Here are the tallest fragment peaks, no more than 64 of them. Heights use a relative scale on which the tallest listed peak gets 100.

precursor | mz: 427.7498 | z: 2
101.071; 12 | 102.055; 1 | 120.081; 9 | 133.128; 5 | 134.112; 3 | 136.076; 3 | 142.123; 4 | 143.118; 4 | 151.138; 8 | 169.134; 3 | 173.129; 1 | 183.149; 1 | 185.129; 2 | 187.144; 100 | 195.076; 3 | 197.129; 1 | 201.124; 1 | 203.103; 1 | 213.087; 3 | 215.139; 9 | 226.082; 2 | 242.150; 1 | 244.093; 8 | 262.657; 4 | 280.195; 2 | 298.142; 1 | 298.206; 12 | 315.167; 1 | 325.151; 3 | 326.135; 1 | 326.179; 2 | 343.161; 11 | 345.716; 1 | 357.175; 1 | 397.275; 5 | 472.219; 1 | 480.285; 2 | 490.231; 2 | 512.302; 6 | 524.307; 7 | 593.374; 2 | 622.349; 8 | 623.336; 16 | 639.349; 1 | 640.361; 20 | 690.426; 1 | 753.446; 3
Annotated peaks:
m/z 101.07: imm(Q)
m/z 120.08: imm(F)
m/z 133.13: y_1-H2O
m/z 134.11: y_1-NH3
m/z 151.14: y_1
m/z 187.14: a_2
m/z 197.13: b_2-H2O
m/z 215.14: b_2
m/z 242.15: int IQ
m/z 244.09: int QD
m/z 280.20: y_2-H2O
m/z 298.21: y_2
m/z 343.16: int QDV
m/z 357.18: int IQD
m/z 397.28: y_3
m/z 490.23: int QDVF
m/z 512.30: y_4
m/z 622.35: y_5-H2O
m/z 623.34: y_5-NH3
m/z 640.36: y_5
m/z 753.45: y_6
Top candidate: TIQDVFK(+4.03)
Reliability: confident
Also possible: n/a
Formula: C39H59[2H]4N9O12; Theoretical neutral mass: 853.4847 Da; Share of listed intensity explained: 81%; Backbone bonds with an ion: 6 of 6; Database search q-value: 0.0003; Source protein: Germinal-center associated nuclear protein (MCM3AP, O60318); Protein positions: 341-347; Order not shown by the fragments: none

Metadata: The sample analysed here came from Homo sapiens. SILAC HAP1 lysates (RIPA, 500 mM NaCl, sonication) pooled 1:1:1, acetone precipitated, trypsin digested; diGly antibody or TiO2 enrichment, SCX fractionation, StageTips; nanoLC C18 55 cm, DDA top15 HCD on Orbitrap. Experimental condition: strain: HAP1; material: cells; dose: 5 µM; time: 4 hours; extract: diGly (ubiquitin remnant) peptide enrichment. The protein sample was treated with trypsin for digestion. Instrument used: Q Exactive Plus. Fragmentation used: HCD.